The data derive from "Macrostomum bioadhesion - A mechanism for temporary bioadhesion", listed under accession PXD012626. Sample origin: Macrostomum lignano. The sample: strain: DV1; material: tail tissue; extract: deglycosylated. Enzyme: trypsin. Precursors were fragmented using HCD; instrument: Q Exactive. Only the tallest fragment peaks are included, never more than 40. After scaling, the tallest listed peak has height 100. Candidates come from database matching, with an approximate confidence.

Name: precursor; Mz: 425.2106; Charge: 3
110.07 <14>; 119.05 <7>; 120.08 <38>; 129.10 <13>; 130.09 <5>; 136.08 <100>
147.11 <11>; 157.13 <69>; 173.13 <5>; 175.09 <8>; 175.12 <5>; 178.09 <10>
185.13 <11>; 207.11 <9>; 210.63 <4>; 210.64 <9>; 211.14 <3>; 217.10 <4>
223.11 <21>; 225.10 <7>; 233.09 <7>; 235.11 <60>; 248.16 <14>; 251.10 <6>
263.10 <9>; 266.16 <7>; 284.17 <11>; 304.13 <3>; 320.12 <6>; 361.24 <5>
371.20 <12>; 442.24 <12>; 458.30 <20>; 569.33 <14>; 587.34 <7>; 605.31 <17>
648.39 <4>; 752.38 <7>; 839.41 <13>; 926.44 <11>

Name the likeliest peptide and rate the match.
AIYSSFYASHK
Estimated confidence: very strong
Next best: nothing close

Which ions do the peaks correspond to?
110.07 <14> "immonium H"; 119.05 <7> "unassigned"; 120.08 <38> "immonium F"; 129.10 <13> "y_1-H2O"; 130.09 <5> "y_1-NH3"; 136.08 <100> "immonium Y"
147.11 <11> "y_1"; 157.13 <69> "a_2"; 173.13 <5> "unassigned"; 175.09 <8> "unassigned"; 175.12 <5> "unassigned"; 178.09 <10> "unassigned"
185.13 <11> "b_2"; 207.11 <9> "internal SF-CO"; 210.63 <4> "unassigned"; 210.64 <9> "unassigned"; 211.14 <3> "unassigned"; 217.10 <4> "internal SF-H2O"
223.11 <21> "internal YS-CO"; 225.10 <7> "internal SH"; 233.09 <7> "internal YS-H2O"; 235.11 <60> "internal SF"; 248.16 <14> "unassigned"; 251.10 <6> "internal YS"
263.10 <9> "unassigned"; 266.16 <7> "y_2-H2O"; 284.17 <11> "y_2"; 304.13 <3> "unassigned"; 320.12 <6> "unassigned"; 361.24 <5> "unassigned"
371.20 <12> "y_3"; 442.24 <12> "y_4"; 458.30 <20> "unassigned"; 569.33 <14> "unassigned"; 587.34 <7> "unassigned"; 605.31 <17> "y_5"
648.39 <4> "unassigned"; 752.38 <7> "y_6"; 839.41 <13> "y_7"; 926.44 <11> "y_8"